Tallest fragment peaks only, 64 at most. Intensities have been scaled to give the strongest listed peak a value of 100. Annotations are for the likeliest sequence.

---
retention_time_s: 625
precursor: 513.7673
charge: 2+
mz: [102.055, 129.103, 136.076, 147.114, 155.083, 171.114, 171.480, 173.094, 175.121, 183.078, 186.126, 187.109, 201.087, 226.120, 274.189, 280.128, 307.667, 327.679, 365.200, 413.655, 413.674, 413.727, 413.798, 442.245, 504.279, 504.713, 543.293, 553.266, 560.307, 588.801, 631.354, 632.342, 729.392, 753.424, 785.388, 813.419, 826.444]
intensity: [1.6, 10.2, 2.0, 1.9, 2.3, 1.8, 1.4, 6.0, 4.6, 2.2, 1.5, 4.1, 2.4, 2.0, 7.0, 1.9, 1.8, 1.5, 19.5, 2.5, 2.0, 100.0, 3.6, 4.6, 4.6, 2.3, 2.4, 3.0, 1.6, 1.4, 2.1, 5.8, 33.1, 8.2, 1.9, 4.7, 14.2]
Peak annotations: 175.121 is y(1)+, 274.189 is y(2)+, 504.279 is y(4)+, 632.342 is y(5)+, 729.392 is y(6)+, 365.200 is y(6)++, 826.444 is y(7)+, 413.727 is y(7)++, 201.087 is b(2)+, 307.667 is y(5)-H2O++, 183.078 is b(2)-H2O+, 280.128 is b(3)-H2O+, 102.055 is a(1)+, 173.094 is a(2)+, 226.120 is PQ internal, 553.266 is PPQTE internal
Top candidate: EAPPQTEVR, 99%
Molecular formula: C43H71N13O16
Monoisotopic mass: 1025.5142 Da
Precursor mass error: +5.7 ppm
Matched intensity: 77%
Bonds covered: 6 of 8
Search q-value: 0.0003
From protein: diguanylate cyclase (C3Y92_00950, A0A4P6HFF3)
Neutral mass: 1025.520 Da

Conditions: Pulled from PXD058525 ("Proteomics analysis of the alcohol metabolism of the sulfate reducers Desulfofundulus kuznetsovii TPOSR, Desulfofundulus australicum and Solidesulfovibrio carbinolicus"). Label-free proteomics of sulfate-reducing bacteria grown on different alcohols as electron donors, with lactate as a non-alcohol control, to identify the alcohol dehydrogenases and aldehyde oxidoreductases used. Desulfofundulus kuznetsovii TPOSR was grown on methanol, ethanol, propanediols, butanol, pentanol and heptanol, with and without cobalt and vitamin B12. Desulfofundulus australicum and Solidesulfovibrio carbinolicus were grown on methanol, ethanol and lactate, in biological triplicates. Sample conditions: material: cells; genotype: wild type; treatment: electron donor: methanol; dose: 20 mM; medium: sulfate basal medium with cobalt and vitamin B12; time: mid-exponential phase. Proteins were subjected to digestion with trypsin. These are HCD spectra acquired on Orbitrap Exploris 480.